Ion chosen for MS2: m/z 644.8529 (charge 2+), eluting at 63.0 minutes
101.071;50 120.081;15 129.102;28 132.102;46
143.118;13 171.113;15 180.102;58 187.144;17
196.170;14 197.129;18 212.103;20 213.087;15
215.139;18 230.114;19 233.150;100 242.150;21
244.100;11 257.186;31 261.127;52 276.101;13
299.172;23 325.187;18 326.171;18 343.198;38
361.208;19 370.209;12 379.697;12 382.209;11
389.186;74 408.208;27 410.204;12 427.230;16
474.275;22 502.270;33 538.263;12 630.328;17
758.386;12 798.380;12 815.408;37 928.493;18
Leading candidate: LM[Oxidation]QIQQGLQTL 99%
Mods: oxidation on M2; Error: +4.3 ppm; Bond coverage: 9 of 10; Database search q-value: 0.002; Protein match: Ubiquilin-2 (Ubqln2, Q9QZM0); Residues: 469-479; Protein's organism: Mus musculus; Neutral mass: 1287.691 Da
Annotation:
| m/z | ion |
|---|---|
| 132.102 | y1 |
| 233.150 | y2 |
| 361.208 | y3 |
| 261.127 | b2 |
| 389.186 | b3 |
| 502.270 | b4 |
| 630.328 | b5 |
| 758.386 | b6 |
| 815.408 | b7 |
| 928.493 | b8 |
| 215.139 | y2-H2O |
| 343.198 | y3-H2O |
| 197.129 | b2-CH4SO |
| 325.187 | b3-CH4SO |
| 798.380 | b7-NH3 |
| 474.275 | a4 |
| 143.118 | internal-GL-CO |
| 171.113 | internal-GL |
| 212.103 | internal-QT-H2O |
| 230.114 | internal-QT |
| 242.150 | internal-QI |
| 276.101 | internal-M[Oxidation]Q |
| 299.172 | internal-QGL |
| 370.209 | internal-QIQ |
| 427.230 | internal-IQQG |
| 101.071 | imm. Q |

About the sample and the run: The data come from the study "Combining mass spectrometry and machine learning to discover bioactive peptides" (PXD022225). The sample comes from Mus musculus. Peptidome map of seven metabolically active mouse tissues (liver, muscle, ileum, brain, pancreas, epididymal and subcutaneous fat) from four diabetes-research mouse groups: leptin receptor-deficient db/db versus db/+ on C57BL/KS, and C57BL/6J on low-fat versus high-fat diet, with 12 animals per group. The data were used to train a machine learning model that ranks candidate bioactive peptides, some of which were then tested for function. Heat-stabilized tissue extracted with 0.5% acetic acid or 6 M urea, 10 kDa MWCO filtration, C8 StageTips, no reduction/alkylation; nano-LC C18 160 min gradient on Q Exactive/QE HF, top6 HCD DDA. Recorded for this sample: material: brain; strain: C57BL/KS; genotype: Lepr db/+; health: lean control; time: age 15 weeks. Protease: none. The peptide ions were fragmented by HCD.